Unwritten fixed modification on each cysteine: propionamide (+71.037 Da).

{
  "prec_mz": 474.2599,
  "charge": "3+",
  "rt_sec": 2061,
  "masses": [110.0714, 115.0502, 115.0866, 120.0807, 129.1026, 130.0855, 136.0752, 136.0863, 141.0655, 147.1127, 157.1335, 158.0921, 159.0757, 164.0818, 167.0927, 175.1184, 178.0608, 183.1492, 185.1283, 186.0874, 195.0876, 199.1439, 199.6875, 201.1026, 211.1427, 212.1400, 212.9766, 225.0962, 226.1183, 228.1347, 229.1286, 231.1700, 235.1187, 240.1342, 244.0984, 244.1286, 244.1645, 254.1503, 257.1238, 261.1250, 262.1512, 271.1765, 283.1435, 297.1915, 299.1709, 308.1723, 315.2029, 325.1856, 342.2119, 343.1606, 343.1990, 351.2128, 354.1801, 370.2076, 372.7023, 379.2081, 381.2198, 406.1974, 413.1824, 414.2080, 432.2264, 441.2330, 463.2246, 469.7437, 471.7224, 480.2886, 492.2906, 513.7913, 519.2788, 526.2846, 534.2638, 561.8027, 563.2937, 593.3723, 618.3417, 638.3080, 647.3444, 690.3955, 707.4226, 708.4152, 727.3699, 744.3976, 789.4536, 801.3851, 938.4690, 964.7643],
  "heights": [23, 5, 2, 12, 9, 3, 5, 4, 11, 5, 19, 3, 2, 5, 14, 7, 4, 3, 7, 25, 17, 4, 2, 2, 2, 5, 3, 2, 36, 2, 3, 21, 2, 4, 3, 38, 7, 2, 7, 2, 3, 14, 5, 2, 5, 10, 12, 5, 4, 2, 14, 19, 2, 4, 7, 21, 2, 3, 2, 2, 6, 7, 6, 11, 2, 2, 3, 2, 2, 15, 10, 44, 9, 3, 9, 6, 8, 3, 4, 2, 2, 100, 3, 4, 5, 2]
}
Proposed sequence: GGAIALGHPLAGSGSR (near certain, 99%)
Molecular formula: C60H101N21O19; Theoretical neutral mass: 1419.7583 Da; Precursor error: -0.3 ppm; Matched intensity: 57%; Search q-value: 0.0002; Source protein: 3-ketoacyl-CoA thiolase, mitochondrial (ACAA2, Q3T0R7); Species: Bos taurus; Cleavage: one end was not made by the enzyme
Peak annotations: 110.0714 = imm. H; 115.0502 = b2; 157.1335 = AI-CO internal; 158.0921 = a3; 167.0927 = GH-CO internal; 175.1184 = y1; 183.1492 = PL-CO internal; 185.1283 = AI internal; 186.0874 = b3; 195.0876 = GH internal; 211.1427 = PL internal; 235.1187 = HP internal; 262.1512 = y2; 271.1765 = a4; 299.1709 = b4; 308.1723 = LGH internal; 342.2119 = a5; 370.2076 = b5; 372.7023 = y8++; 379.2081 = ALGH internal; 406.1974 = y4; 432.2264 = y9-H2O++; 441.2330 = y9++; 463.2246 = y5; 469.7437 = y10++; 526.2846 = y11++; 534.2638 = y6; 561.8027 = y12++; 618.3417 = y13++; 647.3444 = y7; 727.3699 = y8-NH3; 744.3976 = y8; 938.4690 = y10

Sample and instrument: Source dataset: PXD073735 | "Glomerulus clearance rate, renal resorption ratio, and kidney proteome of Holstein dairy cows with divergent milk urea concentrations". Sampled organism(s): Bos taurus. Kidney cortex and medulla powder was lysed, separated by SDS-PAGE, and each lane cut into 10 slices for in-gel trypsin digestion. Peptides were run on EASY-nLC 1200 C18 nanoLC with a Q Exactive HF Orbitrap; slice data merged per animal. Experimental condition: strain: German Holstein; material: kidney cortex and medulla; medium: total mixed ration, 15% crude protein. The protease here was trypsin. Data were collected on Q Exactive HF.